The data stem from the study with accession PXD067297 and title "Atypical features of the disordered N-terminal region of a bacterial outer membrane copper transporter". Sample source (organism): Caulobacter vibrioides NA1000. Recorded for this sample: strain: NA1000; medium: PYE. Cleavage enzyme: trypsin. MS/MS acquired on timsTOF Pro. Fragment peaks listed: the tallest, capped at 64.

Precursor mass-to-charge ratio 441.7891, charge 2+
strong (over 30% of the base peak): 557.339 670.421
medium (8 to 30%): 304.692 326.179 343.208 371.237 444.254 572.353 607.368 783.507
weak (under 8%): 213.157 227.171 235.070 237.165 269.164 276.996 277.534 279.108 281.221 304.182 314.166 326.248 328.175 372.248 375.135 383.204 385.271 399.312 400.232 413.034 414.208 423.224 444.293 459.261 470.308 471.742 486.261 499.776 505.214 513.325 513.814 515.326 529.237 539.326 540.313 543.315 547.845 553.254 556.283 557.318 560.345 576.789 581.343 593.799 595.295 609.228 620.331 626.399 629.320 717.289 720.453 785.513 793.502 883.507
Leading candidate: VLLITPAR (secure, 99%)
PTMs: none; Molecular formula: C41H75N11O10; Monoisotopic mass: 881.5698 Da; Error: -7.0 ppm; Share of listed intensity explained: 56%; Species: Caulobacter vibrioides; Observed mass: 881.564 Da
Annotated peaks:
* 343.208 = y3
* 444.254 = y4
* 557.339 = y5
* 670.421 = y6
* 783.507 = y7
* 213.157 = b2
* 326.248 = b3
* 326.179 = y3-NH3
* 539.326 = y5-H2O
* 540.313 = y5-NH3